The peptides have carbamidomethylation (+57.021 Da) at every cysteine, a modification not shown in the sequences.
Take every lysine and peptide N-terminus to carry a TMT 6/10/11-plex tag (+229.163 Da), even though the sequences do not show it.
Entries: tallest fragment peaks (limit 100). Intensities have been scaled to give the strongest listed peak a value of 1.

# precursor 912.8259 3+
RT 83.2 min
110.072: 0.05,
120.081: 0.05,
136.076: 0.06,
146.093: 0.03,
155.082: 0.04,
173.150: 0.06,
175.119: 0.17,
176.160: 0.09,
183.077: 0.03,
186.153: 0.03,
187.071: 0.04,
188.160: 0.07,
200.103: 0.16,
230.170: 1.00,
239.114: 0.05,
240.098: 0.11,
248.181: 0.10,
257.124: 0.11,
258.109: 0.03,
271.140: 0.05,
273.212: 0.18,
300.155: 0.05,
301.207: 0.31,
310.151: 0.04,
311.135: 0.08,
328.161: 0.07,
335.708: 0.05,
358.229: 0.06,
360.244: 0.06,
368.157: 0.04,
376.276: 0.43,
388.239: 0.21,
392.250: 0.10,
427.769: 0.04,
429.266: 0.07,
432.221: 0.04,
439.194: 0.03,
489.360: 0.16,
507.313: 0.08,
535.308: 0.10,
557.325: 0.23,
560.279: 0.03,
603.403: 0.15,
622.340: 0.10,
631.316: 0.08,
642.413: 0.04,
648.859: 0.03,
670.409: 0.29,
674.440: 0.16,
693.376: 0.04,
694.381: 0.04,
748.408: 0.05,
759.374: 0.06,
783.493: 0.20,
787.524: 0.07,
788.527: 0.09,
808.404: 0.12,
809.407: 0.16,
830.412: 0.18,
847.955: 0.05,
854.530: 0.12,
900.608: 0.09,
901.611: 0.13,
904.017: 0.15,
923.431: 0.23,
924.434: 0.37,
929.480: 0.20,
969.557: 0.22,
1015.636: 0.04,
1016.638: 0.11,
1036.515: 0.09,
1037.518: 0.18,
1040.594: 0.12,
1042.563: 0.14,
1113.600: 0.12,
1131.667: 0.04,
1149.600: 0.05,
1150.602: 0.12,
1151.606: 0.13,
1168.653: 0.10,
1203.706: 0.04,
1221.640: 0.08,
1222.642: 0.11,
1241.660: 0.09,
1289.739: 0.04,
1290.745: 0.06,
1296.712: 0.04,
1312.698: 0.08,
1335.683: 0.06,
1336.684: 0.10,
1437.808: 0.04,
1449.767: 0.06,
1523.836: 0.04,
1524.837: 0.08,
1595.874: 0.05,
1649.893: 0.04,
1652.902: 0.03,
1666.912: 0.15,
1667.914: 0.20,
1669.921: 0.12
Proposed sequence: QAQILADAQQQAQAIVAQAQQER (99%)
Modifications: only the fixed ones; Molecular formula: C112[13C]4H195N36[15N]O39; Precursor error: +1.5 ppm; Intensity explained: 35%; Order taken from the database: Q21-E22
Matched peaks:
175.119: y1
230.170: whole tag
258.109: int ADA
271.140: int AQA
300.155: int LAD
328.161: int AQQ
358.229: b1
429.266: b2
432.221: y3
557.325: b3
560.279: y4
631.316: y5
642.413: a4
670.409: b4
759.374: y6
783.493: b5
830.412: y7
854.530: b6
929.480: y8
969.557: b7
1040.594: b8
1042.563: y9
1113.600: y10
1168.653: b9
1241.660: y11
1296.712: b10
1312.698: y12
Likely also present: ASFSADDLLANLK, 2+, precursor 912.02. Ions: y1 376.276, b2 388.239, y2 489.360, b3 535.308, y3 603.403, b4 622.340, y4 674.440, b5 693.376, y5 787.524, b6 808.404, y6 900.608, b7 923.431, y7 1015.636, b8 1036.515, b9 1149.600

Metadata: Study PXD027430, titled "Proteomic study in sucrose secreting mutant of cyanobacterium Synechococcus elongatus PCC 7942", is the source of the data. In terms of species, the sample is from Synechococcus elongatus PCC 7942 = FACHB-805. Sample conditions: strain: PCC 7942. Digestion was done with trypsin. Spectrometer: Q Exactive HF.